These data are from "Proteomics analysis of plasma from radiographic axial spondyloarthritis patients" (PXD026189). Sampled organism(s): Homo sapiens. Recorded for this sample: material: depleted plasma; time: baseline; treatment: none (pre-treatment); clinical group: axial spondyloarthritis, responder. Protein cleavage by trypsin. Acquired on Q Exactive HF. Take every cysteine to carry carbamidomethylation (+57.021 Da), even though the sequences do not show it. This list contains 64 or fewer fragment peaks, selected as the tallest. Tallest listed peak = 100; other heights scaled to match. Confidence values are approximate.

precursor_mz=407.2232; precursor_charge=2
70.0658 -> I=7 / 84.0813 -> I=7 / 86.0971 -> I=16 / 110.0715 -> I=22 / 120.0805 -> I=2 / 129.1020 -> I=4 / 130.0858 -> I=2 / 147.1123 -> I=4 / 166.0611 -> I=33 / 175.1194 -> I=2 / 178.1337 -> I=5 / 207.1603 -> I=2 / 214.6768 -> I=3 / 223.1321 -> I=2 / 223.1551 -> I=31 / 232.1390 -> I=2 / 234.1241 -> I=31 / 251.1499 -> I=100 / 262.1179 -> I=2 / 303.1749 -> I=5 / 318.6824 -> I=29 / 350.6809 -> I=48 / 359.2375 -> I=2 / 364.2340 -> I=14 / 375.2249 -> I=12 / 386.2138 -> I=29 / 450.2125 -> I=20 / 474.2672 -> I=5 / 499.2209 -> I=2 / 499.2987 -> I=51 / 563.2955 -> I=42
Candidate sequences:
  LHIM(ox)AGR	confident
Modifications: oxidation on M4
Elemental formula: C34H60N12O9S
Precursor mass error: -1.0 ppm
Cleavages seen: 6 of 6
Precursor neutral mass: 812.432 Da
Fragment annotation: 86.0971: immonium L/I, 110.0715: immonium H, 175.1194: y1, 223.1551: a2, 232.1390: y2, 251.1499: b2, 303.1749: y3, 318.6824: y6-CH4SO++, 350.6809: y6++, 364.2340: b3, 375.2249: parent-CH4SO++, 386.2138: y4-CH4SO, 450.2125: y4, 499.2987: y5-CH4SO, 563.2955: y5